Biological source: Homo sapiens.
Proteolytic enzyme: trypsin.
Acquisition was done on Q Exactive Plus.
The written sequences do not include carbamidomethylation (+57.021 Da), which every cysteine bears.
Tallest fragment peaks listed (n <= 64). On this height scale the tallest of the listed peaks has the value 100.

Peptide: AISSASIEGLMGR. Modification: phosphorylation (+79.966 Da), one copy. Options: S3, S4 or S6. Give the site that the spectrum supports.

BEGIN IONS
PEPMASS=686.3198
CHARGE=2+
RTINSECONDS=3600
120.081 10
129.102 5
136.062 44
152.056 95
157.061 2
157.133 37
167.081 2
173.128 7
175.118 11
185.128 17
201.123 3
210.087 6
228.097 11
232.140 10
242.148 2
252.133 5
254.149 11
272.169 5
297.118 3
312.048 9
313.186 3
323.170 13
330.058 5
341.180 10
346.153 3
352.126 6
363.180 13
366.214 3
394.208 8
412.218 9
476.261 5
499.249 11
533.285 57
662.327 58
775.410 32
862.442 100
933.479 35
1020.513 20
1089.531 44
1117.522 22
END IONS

Modification at S3 explains b3 at 352.126 and y10 at 1020.513; modification at S4 does not. Checked against y8 at 862.442, y9 at 933.479 and y10 at 1020.513: S3 fits, no fit for S6. The peptide is AIS(+79.97)SASIEGLMGR; the site is S3.

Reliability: very strong
Assigned peaks:
| m/z | ion |
|---|---|
| 157.133 | a2 |
| 173.128 | int. SI-CO |
| 175.118 | y1 |
| 185.128 | b2 |
| 201.123 | int. SI |
| 232.140 | y2 |
| 254.149 | b3-H3PO4 |
| 341.180 | b4-H3PO4 |
| 346.153 | y3-NH3 |
| 352.126 | b3 |
| 363.180 | y3 |
| 412.218 | b5-H3PO4 |
| 476.261 | y4 |
| 499.249 | b6-H3PO4 |
| 533.285 | y5 |
| 662.327 | y6 |
| 775.410 | y7 |
| 862.442 | y8 |
| 933.479 | y9 |
| 1020.513 | y10 |
| 1089.531 | y11-H3PO4 |